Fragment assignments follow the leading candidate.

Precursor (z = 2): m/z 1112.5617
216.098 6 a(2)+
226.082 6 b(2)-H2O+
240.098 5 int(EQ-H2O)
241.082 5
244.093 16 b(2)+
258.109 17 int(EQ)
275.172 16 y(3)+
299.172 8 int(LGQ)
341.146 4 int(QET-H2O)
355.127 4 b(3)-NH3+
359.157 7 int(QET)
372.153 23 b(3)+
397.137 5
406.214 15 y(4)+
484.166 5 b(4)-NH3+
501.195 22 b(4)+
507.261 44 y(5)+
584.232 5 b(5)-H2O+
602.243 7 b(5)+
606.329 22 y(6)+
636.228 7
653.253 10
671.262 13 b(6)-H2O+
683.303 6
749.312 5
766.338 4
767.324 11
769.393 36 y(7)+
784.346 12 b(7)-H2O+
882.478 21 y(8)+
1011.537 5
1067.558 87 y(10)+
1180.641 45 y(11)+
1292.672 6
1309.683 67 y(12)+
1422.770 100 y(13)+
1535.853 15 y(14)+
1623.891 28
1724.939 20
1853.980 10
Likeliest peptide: NEQETSILELGQLYVTMGAK
Certainty: confident
PTMs: none | Chemical formula: C96H158N24O34S | Error: -0.2 ppm | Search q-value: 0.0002 | From protein: 26S proteasome regulatory subunit RPN6 (RPN6, Q12377) | Position in protein: 52-71

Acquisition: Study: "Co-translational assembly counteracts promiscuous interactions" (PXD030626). The sample material stems from Saccharomyces cerevisiae. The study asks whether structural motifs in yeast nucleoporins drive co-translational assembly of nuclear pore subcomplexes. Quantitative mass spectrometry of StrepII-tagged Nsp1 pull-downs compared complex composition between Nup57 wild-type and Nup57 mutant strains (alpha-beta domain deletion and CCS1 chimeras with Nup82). Sample conditions: material: affinity pull-down eluate. The protease used was trypsin. What were the spectra measured on? Orbitrap Fusion Lumos. Charge deconvolution was applied to those fragments whose charge was readable.